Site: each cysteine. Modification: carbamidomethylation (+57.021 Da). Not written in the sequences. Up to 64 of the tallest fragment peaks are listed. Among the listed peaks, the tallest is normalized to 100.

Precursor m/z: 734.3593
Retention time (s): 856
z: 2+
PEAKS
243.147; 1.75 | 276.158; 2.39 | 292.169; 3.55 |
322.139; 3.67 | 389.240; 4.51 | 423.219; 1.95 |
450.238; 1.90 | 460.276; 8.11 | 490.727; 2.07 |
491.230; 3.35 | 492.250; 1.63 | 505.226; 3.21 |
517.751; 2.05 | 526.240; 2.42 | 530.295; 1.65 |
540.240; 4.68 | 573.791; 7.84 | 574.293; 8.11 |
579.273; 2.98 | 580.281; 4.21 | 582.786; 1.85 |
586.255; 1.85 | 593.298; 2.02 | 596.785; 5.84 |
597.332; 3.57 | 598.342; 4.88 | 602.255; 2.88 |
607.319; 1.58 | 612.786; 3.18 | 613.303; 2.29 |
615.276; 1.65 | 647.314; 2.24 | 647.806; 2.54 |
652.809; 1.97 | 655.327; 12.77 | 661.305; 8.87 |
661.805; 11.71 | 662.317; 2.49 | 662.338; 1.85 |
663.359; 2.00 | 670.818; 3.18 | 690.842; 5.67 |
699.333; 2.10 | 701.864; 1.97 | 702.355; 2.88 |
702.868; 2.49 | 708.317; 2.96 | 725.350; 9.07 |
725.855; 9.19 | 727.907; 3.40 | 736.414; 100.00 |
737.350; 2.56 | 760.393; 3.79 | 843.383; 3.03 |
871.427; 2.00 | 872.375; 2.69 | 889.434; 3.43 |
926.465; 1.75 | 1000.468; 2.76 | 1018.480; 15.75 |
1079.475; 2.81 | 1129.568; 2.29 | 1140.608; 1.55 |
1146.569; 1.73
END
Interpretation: SAYKEEYHALEK, very strong, 99%
Calculated mass: 1466.7042 Da
Error: -0.1 ppm
Intensity explained: 44%
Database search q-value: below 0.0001
Neutral mass: 1466.704 Da
Residues whose order the peaks leave open: none
Peak assignments: y2 at 276.158, y3 at 389.240, y4 at 460.276, y5 at 597.332, y6 at 760.393, y7 at 889.434, y8 at 1018.480, y9 at 1146.569, y9²⁺ at 573.791, y10²⁺ at 655.327, y11²⁺ at 690.842, b3 at 322.139, b4 at 450.238, b5 at 579.273, b6 at 708.317, b9 at 1079.475, b9²⁺ at 540.240, b10²⁺ at 596.785, b11²⁺ at 661.305, y7-H2O at 871.427, y8-H2O at 1000.468, y9-NH3 at 1129.568, p-H2O²⁺ at 725.350, p-NH3²⁺ at 725.855, y9²⁺ iso1 at 574.293, b11²⁺ iso1 at 661.805

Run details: Sample source (organism): Flavobacterium sp. F52. The sample: strain: DSM2064 (UW101); material: whole cells; medium: minimal A medium with xyloglucan. The digesting enzyme was trypsin. Mass spectrometer used: Orbitrap Fusion.